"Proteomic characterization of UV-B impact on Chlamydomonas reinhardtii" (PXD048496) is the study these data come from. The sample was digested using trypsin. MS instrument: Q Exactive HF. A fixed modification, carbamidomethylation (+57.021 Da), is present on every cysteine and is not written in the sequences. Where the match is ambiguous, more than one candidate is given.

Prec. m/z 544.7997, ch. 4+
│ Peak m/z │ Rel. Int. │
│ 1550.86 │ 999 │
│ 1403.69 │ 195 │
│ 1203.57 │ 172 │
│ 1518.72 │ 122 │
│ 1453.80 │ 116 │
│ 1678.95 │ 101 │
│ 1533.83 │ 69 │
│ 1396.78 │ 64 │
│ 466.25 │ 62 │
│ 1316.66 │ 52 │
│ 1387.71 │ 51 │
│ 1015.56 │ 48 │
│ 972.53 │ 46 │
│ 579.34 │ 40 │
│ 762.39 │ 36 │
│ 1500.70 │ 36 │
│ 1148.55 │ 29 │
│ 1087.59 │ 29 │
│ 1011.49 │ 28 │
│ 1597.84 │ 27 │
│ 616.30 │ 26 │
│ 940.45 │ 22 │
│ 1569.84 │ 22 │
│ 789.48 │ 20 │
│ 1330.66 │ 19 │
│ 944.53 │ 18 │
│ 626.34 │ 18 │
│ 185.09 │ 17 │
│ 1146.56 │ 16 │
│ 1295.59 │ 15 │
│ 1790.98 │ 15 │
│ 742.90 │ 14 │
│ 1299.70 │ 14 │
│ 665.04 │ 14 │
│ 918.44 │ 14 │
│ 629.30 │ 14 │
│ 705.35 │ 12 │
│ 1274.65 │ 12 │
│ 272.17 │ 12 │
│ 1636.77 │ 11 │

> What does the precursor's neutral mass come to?
2175.170 Da, calculated as (m/z − 1.00728) × 4.

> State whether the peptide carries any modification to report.
Yes, it carries acetylation on the N-terminus.

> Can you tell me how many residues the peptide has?
Number of residues: 21.

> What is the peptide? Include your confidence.
(ac)-AAANQKPGPAGRPEPLIGHPR (secure, 99%)

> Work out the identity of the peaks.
[(272.17, "y2"), (466.25, "y4"), (579.34, "y5"), (789.48, "y7"), (1015.56, "y9"), (1396.78, "y13"), (1453.80, "y14"), (1550.86, "y15"), (1678.95, "y16"), (185.09, "b2"), (1387.71, "b14"), (1597.84, "b16"), (1533.83, "y15-NH3"), (762.39, "b8-H2O")]

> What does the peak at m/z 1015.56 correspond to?
The m/z 1015.56 peak is y9, meaning the last 9 residues (PEPLIGHPR), charge 1+.